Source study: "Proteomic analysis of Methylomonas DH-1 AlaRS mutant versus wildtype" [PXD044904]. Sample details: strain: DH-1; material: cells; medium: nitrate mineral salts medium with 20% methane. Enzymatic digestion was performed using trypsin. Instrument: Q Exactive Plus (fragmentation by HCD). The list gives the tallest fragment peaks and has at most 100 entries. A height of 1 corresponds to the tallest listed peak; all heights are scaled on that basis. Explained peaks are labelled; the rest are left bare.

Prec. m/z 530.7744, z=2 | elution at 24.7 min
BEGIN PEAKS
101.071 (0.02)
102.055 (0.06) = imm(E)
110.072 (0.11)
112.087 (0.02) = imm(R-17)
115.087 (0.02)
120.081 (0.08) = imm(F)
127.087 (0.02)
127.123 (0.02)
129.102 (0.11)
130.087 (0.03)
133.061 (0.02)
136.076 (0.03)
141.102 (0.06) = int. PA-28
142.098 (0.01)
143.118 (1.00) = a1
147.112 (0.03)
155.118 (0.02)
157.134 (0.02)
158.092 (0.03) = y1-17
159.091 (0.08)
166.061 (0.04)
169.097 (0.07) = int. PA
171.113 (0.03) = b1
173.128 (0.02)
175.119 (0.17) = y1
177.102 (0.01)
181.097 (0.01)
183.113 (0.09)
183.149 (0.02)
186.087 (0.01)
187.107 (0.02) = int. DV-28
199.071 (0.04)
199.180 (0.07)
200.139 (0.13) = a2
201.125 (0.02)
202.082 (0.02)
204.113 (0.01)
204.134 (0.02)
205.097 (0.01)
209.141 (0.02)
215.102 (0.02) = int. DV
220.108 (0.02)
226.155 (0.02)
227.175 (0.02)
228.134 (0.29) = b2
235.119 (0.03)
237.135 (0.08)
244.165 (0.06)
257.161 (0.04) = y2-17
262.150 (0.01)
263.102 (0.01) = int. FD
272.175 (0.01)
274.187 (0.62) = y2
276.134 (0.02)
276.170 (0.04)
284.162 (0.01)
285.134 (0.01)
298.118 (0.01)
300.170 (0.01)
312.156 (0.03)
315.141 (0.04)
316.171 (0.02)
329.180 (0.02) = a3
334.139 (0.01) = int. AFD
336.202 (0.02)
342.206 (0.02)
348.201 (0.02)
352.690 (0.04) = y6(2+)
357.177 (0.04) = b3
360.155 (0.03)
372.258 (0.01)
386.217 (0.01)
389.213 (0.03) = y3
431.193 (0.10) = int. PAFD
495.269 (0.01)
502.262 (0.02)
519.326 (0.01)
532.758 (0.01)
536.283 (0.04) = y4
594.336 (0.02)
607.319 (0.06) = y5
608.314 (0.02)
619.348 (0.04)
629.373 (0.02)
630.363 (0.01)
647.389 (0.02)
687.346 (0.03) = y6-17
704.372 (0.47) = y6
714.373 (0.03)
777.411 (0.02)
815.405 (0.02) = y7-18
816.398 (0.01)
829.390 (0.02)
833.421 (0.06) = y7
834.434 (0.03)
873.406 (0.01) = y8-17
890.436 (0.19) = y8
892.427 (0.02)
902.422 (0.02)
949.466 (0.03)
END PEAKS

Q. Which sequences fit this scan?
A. [Carbamidomethyl]-LGEPAFDVR
Est. probability: 0.85
Next best: other (0.15)